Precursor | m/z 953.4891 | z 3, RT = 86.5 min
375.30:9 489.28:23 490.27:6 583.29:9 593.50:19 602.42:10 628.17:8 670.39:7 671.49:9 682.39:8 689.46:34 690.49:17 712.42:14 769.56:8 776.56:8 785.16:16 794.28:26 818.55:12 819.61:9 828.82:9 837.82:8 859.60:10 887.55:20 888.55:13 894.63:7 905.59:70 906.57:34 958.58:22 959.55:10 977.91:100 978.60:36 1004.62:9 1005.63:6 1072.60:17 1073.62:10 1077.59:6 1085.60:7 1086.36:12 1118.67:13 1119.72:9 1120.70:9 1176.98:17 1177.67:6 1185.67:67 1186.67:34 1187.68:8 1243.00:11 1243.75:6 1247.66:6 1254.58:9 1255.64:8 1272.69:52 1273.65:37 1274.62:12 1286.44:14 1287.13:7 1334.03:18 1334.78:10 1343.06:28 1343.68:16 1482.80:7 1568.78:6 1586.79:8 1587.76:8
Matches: {"[iTRAQ8plex]-M[Oxidation]LM[Oxidation]FVNISPLEENVSESLNSLR": "confident"}
Elemental formula: C116[13C]7H204N31[15N]O41S2; Theoretical neutral mass: 2857.4508 Da; Precursor error: -1.9 ppm; Cleavages seen: 18 of 21; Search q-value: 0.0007; Neutral mass: 2857.445 Da; Stretches of unproven order: M1-M3, P9-L10
Marked peaks: 375.30 [y3]; 489.28 [y4]; 490.27 [y4 13C]; 593.50 [b7++]; 602.42 [y5]; 671.49 [y6-H2O]; 689.46 [y6]; 690.49 [y6 13C]; 712.42 [b3]; 785.16 [y14-H2O++]; 794.28 [y14++]; 818.55 [y7]; 837.82 [y15++]; 859.60 [b4]; 887.55 [y8-H2O]; 888.55 [y8-H2O 13C]; 905.59 [y8]; 906.57 [y8 13C]; 958.58 [b5]; 959.55 [b5 13C]; 977.91 [b14++]; 1004.62 [y9]; 1005.63 [y9 13C]; 1072.60 [b6]; 1073.62 [b6 13C]; 1085.60 [b16++]; 1118.67 [y10]; 1119.72 [y10 13C]; 1185.67 [b7 or b18++]; 1243.00 [b19++]; 1247.66 [y11]; 1272.69 [b8]; 1273.65 [b8 13C]; 1286.44 [b20++]; 1343.06 [b21++]; 1482.80 [b10]; 1568.78 [y14-H2O]; 1586.79 [y14]; 1587.76 [y14 13C]

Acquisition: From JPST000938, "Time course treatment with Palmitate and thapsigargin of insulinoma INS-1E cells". The material is from Rattus rattus. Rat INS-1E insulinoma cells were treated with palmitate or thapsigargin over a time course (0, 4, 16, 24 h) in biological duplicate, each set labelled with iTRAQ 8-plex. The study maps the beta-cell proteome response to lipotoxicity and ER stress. The sample: material: INS-1E insulinoma cells; strain: INS-1E. The digestion used trypsin. Fragmentation: CID; instrument: LTQ Orbitrap Velos. Fragment m/z values are accurate only to about 0.5.